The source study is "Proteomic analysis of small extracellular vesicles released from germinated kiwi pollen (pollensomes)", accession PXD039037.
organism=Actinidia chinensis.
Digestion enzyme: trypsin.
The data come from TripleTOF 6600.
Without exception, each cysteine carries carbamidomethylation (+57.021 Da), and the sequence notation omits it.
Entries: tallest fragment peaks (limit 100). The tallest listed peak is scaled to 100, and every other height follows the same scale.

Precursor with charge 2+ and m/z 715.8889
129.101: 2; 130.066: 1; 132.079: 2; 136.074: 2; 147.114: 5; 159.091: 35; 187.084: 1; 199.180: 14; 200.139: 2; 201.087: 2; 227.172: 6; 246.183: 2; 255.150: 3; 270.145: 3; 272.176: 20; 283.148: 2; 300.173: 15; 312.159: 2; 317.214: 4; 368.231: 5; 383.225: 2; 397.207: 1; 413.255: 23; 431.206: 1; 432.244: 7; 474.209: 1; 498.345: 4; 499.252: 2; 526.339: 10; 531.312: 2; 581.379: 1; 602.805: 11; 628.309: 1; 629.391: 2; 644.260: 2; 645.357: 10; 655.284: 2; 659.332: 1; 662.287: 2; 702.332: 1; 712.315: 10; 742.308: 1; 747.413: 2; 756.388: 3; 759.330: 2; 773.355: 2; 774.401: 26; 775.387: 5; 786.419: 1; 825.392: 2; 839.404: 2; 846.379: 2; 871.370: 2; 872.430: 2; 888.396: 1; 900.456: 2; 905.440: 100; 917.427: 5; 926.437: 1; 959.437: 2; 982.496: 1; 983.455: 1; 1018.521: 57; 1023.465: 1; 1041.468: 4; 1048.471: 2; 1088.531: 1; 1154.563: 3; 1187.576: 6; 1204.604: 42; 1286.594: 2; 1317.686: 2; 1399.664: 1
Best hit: LLWLMENVDAVK (confidence 99%)
Monoisotopic mass: 1429.7639 Da
Intensity explained: 80%
Bond coverage: 11 of 11
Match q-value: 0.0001
Order not fixed by the main ion series: none
Peak identities: {"y1": 147.11, "y2": 246.18, "y3": 317.21, "y4": 432.24, "y5": 531.31, "y6": 645.36, "y7": 774.40, "y8": 905.44, "y9": 1018.52, "y10": 1204.60, "y10^2": 602.81, "y11": 1317.69, "b2": 227.17, "b3": 413.26, "b4": 526.34, "b6": 786.42, "b7": 900.46, "y1-H2O": 129.10, "y7-H2O": 756.39, "y10-NH3": 1187.58, "b8-NH3": 982.50, "a2": 199.18, "a4": 498.35, "LW-CO internal": 272.18, "LW internal": 300.17, "Imm-W": 159.09}